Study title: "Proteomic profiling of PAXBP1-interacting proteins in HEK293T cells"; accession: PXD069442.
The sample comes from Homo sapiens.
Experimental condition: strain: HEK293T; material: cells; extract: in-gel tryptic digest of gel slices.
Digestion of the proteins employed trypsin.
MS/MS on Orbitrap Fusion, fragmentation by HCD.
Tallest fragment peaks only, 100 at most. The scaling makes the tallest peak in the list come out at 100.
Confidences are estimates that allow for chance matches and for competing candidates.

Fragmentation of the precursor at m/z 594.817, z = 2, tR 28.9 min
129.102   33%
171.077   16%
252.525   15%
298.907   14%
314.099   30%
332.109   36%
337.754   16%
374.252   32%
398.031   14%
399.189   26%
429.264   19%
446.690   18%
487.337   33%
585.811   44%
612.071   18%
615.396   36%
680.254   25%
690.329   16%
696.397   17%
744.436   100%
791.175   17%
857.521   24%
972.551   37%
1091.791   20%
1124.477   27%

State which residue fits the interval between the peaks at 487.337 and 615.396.
Difference 128.059, in line with glutamine (Q) (residue mass 128.059).

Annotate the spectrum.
[(129.10, "y1-H2O"), (314.10, "b3-H2O"), (332.11, "b3"), (374.25, "y3"), (429.26, "y7²⁺"), (487.34, "y4"), (585.81, "precursor-H2O²⁺"), (615.40, "y5"), (744.44, "y6"), (857.52, "y7"), (972.55, "y8")]

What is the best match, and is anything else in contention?
ESDIEQLRAK (very strong)

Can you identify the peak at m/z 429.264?
m/z 429.264 is labelled y7²⁺, which refers to the last 7 residues (IEQLRAK), charge 2+.